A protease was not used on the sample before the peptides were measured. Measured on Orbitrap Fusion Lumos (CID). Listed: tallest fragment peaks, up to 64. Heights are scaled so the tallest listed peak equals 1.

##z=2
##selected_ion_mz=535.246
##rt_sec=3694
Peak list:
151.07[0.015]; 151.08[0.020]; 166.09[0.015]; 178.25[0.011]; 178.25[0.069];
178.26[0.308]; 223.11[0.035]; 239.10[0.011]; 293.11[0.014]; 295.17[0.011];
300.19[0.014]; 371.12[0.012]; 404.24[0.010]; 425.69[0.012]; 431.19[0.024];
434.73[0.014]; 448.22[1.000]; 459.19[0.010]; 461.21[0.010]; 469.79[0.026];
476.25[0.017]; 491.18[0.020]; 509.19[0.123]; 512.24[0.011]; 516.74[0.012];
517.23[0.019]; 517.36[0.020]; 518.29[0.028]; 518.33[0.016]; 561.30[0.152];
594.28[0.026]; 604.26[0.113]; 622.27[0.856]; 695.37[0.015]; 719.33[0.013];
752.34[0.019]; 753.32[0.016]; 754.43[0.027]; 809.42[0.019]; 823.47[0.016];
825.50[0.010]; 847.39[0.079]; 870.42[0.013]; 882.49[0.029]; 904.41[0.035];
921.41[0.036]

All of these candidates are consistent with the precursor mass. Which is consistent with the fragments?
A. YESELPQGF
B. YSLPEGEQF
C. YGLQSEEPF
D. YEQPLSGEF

Option A, YESELPQGF. In terms of matched b and y ions, the counts are 10 for A, 2 for B, 2 for C and 3 for D.

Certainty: high
Fragment ions:
  166.09 y1+ +F
  223.11 y2+ +G
  448.22 y4+ +PQ
  561.30 y5+ +L
  293.11 b2+ +YE
  509.19 b4+ +SE
  622.27 b5+ +L
  719.33 b6+ +P
  847.39 b7+ +Q
  904.41 b8+ +G
  431.19 y4-NH3+
  491.18 b4-H2O+
  604.26 b5-H2O+
  594.28 a5+